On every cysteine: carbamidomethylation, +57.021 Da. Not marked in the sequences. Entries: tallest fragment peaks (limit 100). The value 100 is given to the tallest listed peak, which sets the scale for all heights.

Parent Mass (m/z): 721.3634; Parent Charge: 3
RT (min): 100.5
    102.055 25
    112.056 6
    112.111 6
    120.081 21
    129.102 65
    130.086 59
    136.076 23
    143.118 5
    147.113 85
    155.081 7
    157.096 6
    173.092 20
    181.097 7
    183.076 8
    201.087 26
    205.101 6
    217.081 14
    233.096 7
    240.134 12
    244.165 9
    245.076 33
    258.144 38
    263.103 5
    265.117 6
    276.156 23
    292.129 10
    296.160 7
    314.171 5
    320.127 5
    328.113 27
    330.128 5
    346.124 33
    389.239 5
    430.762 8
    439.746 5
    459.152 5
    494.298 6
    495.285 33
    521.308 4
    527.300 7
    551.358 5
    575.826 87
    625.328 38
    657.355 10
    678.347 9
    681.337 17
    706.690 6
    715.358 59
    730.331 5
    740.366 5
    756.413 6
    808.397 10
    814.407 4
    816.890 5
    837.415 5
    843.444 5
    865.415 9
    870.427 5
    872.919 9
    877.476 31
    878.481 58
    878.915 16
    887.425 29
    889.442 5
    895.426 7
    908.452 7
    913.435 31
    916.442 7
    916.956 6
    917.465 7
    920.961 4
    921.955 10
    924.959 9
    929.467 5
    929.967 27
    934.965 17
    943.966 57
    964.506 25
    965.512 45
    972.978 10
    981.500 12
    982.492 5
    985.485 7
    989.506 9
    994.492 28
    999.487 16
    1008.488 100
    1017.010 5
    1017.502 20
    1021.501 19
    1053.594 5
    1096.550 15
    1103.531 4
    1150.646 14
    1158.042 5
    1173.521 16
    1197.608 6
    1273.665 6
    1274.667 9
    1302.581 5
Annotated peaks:
b17 2+ 1008.488
y1 147.113
y1-H2O 129.102
p-H2O 3+ 715.358
y1-NH3 130.086
b16 2+ 943.966
y2-H2O 258.144
y10 2+ 625.328
ED internal 245.076
y8 2+ 495.285
b8 913.435
b15 2+ 887.425
b2 201.087
a1 102.055
y2 276.156
a2 173.092
b16-H2O 2+ 934.965
b10 1173.521
b17-H2O 2+ 999.487
b15-NH3 2+ 878.915
ED-CO internal 217.081
y16 2+ 981.500
y17 3+ 678.347
y15 2+ 924.959
b2-H2O 183.076
y7 2+ 430.762
b8-H2O 895.426
b3-H2O 296.160
y15-NH3 2+ 916.442
b3 314.171
y17 2+ 1017.010
y14 2+ 889.442
y13-NH3 2+ 816.890
y3 389.239
Candidate: EALAQREDMEERITTLEK
Chance of being right: 0.99
Close rivals: none
Monoisotopic mass: 2161.0685 Da
Error: -0.1 ppm
Cleavages seen: 10 of 17
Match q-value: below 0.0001

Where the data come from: Sample source (organism): Homo sapiens. The sample: material: brain; extract: sarkosyl-insoluble fraction; clinical group: Parkinson's disease; method: label-free LC-MS/MS, Q Exactive Plus. Digestion of the proteins employed trypsin. Peptides were fragmented with HCD.